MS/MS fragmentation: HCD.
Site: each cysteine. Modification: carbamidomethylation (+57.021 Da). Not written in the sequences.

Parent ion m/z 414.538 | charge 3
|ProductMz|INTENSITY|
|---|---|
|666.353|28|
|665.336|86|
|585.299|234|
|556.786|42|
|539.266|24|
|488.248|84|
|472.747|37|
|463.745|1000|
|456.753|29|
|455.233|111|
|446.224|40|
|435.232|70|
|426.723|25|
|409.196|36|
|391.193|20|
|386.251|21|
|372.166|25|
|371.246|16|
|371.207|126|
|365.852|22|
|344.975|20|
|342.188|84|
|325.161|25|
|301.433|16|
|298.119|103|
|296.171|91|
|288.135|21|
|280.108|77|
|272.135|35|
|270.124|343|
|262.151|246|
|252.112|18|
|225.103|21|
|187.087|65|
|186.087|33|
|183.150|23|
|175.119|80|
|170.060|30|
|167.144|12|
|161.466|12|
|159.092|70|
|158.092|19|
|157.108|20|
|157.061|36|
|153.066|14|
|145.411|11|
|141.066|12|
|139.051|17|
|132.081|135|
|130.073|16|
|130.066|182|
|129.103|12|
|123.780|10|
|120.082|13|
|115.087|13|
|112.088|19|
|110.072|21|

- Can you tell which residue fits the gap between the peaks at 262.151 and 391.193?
  The gap comes to 129.042. The residue that fits is glutamate (E), residue mass 129.043.

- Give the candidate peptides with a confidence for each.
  {"EWGQRPPESR": "99%"}

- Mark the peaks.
  175.119,y1
262.151,y2
391.193,y3
488.248,y4
585.299,y5
371.207,y6^2
435.232,y7^2
463.745,y8^2
556.786,y9^2
157.108,y1-18
158.092,y1-17
426.723,y7-17^2
455.233,y8-17^2
298.119,b2-18
288.135,a2
186.087,int. GQ
342.188,int. GQR
372.166,int. WGQ
112.088,imm(R-17)
159.092,imm(W)

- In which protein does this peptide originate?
  Perilipin-5 (PLIN5, Q00G26), residues 265 to 274.

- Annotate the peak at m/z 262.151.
  m/z 262.151, ion y2, the last 2 residues (SR), charge 1+.